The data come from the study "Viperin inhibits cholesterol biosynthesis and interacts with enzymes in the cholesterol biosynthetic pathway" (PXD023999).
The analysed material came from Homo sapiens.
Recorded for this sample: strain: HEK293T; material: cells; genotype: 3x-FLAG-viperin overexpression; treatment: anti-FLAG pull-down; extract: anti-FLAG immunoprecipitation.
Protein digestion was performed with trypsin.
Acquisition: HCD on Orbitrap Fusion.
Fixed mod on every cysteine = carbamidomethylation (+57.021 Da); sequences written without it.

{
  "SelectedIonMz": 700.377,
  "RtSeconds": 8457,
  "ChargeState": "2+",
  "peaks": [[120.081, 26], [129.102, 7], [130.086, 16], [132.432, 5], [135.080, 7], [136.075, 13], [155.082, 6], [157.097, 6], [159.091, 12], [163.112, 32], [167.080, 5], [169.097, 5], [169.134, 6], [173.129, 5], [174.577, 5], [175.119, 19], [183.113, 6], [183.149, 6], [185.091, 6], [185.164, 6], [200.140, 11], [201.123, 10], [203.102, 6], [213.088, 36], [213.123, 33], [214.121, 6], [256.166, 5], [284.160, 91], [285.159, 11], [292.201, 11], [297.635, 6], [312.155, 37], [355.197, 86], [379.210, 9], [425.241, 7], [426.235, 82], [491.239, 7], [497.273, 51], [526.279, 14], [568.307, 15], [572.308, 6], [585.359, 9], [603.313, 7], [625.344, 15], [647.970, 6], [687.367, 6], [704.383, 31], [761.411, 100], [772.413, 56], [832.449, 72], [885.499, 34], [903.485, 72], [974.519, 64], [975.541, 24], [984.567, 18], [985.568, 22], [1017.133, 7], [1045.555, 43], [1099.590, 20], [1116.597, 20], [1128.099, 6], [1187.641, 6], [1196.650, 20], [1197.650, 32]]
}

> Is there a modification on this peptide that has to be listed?
Yes - acetylation on the N-terminus.

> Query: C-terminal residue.
It is arginine (R).

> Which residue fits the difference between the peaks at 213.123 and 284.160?
The observed gap, 71.037, agrees with the residue mass of alanine (A), 71.037.

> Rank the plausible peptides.
(ac)-AVAAAAAAGPVFWR (near certain)

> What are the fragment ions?
120.08: Imm-F, 155.08: GP internal, 159.09: Imm-W, 175.12: y(1), 213.12: b(2), 256.17: a(3), 284.16: b(3), 355.20: b(4), 426.24: b(5), 491.24: y(3)-NH3, 497.27: b(6), 568.31: b(7), 687.37: y(5)-NH3, 704.38: y(5), 761.41: y(6), 832.45: y(7), 903.49: y(8), 974.52: y(9), 1045.56: y(10), 1116.60: y(11), 1187.64: y(12)

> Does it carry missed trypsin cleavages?
None were missed.

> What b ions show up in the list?
b2, b3, b4, b5, b6 and b7.

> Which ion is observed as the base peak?
m/z 761.411, ion y(6), the last 6 residues (GPVFWR), charge 1+.

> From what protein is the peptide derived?
CDP-diacylglycerol--glycerol-3-phosphate 3-phosphatidyltransferase, mitochondrial (PGS1, Q32NB8), residues 2 to 15.